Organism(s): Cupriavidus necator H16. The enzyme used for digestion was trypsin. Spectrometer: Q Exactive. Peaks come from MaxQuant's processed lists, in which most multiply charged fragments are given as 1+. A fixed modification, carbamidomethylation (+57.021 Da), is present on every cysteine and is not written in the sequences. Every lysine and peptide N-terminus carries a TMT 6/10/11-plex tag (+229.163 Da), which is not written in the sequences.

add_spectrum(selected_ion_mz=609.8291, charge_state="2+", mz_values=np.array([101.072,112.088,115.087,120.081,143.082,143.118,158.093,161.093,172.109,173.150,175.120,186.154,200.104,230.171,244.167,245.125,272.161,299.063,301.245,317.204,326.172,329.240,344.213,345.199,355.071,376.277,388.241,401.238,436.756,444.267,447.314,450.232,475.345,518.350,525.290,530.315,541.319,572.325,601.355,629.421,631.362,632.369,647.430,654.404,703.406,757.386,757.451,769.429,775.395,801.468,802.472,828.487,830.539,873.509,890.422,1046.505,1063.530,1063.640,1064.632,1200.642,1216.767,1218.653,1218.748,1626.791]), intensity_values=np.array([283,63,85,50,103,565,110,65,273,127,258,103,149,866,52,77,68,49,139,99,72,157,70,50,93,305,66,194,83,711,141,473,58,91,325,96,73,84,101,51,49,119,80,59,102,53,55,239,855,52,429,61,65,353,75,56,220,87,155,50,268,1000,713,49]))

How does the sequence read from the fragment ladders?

Since the precursor at m/z 609.8291 has charge 2+, its neutral mass is 1217.644 Da.

y ions: C-terminus first, starting mass water plus a proton (19.018):
y1 175.120: +156.102 = R
y 450.232: +275.112 = a gap, perhaps F + Q, or M(+15.99) + Q
y 775.395: +325.163 = a gap, left open
y 890.422: +115.027 = D
The gap from the last y ion to the whole peptide (MH+) is 328.23, which corresponds to V with the terminal +229.16

b series, read from the N-terminus, beginning at a proton (1.007):
b1 329.240: +328.233 = V with the terminal +229.16
b2 444.267: +115.027 = D
b3 541.319: +97.052 = P
b4 654.404: +113.085 = L/I
b5 769.429: +115.025 = D

These steps get as far as VDPLD[275.112 Da]R, leaving the gaps open. L = Leu or Ile.

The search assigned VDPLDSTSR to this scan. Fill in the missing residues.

The gap of 275.112 is STS, calculated 275.112.
Whole peptide: calculated 1217.645 Da, measured 1217.644.

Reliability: very high, 99%
Peak assignments:
Imm-R-NH3: 112.088
y1-NH3+: 158.093
y1+: 175.120
tag ion: 230.171
y2-NH3+: 245.125
a1+: 301.245
int(DPL): 326.172
b1+: 329.240
b2+: 444.267
y4+: 450.232
b3+: 541.319
b4+: 654.404
y7-H2O+: 757.386
b5+: 769.429
y7+: 775.395
y8+: 890.422
precursor+: 1218.653